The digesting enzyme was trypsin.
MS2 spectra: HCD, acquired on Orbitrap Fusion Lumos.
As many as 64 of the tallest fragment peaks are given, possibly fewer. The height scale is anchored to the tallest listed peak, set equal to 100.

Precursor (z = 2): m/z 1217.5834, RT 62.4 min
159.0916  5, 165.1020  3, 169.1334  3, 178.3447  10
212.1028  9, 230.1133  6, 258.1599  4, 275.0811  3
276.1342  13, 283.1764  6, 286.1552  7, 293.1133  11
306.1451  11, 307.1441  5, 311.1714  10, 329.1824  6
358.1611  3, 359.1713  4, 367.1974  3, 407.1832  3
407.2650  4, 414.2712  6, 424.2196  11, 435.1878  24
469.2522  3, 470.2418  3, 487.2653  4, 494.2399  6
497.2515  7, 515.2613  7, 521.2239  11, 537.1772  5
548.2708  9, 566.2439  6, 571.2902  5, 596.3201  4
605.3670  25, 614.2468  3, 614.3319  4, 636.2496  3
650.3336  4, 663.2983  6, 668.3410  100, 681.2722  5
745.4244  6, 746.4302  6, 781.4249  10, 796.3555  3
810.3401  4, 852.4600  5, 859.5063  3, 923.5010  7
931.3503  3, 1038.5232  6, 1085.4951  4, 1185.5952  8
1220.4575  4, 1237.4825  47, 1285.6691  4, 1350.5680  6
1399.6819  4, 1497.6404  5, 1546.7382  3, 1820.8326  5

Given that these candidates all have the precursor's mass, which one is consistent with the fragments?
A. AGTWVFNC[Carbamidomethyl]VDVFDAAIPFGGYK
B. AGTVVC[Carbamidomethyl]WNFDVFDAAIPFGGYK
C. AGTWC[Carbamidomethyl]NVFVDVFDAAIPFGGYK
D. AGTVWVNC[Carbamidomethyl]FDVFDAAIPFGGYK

It's D: AGTVWVNC[Carbamidomethyl]FDVFDAAIPFGGYK.

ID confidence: 99%
Ions assigned:
mz,ion
159.0916,imm. W
212.1028,b3-H2O
230.1133,b3
258.1599,int. VW-CO
275.0811,int. NC[Carbamidomethyl]
286.1552,int. VW
311.1714,b4-H2O
329.1824,b4
359.1713,int. PFGG
367.1974,y3
424.2196,y4
487.2653,a5
497.2515,b5-H2O
515.2613,b5
537.1772,int. NC[Carbamidomethyl]FD
571.2902,y5
596.3201,b6-H2O
614.3319,b6
668.3410,y6
781.4249,y7
852.4600,y8
923.5010,y9
1038.5232,y10
1185.5952,y11
1399.6819,y13
1820.8326,y16